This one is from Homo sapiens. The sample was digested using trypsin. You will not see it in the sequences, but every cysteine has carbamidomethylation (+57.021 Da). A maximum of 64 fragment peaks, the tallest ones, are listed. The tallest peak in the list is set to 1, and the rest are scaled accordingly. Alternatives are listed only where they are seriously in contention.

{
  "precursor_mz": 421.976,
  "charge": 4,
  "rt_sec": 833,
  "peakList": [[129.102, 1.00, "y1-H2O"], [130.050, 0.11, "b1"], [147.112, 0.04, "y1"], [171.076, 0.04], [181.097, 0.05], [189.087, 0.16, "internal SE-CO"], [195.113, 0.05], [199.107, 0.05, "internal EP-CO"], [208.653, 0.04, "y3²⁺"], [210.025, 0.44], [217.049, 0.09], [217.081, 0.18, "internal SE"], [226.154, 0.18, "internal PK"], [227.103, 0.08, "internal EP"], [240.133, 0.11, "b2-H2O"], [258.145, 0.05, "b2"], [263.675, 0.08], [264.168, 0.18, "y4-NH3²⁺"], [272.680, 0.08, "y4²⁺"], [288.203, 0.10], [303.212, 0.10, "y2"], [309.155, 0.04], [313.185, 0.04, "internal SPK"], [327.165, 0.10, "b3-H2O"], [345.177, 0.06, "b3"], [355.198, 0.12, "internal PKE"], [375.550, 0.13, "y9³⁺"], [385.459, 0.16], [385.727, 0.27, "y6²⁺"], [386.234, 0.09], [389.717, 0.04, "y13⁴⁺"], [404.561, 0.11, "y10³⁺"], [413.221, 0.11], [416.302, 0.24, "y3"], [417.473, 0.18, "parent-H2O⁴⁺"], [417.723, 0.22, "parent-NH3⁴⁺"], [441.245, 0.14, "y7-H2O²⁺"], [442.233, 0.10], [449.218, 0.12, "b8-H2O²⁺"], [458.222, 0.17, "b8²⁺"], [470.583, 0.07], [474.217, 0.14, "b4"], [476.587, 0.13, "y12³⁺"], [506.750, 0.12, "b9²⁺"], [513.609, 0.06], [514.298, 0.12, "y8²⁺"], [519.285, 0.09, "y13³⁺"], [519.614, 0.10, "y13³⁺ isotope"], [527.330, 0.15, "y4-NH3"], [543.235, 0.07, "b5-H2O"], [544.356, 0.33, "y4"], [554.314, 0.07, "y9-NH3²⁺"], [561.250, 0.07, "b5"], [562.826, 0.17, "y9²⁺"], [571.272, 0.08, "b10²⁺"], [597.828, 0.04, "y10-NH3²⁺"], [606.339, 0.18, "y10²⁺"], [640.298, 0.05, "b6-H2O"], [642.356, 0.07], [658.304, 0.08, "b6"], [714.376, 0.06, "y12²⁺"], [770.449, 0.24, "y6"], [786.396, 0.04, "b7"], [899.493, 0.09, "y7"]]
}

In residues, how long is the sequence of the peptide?
A total of 14 residues.

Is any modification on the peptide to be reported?
Reportable modification: yes; acetylation on the N-terminus.

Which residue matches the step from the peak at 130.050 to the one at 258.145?
The gap is 128.095, which matches lysine (K), residue mass 128.095.

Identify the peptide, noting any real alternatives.
(ac)-SKSESPKEPEQLRK, probability 98%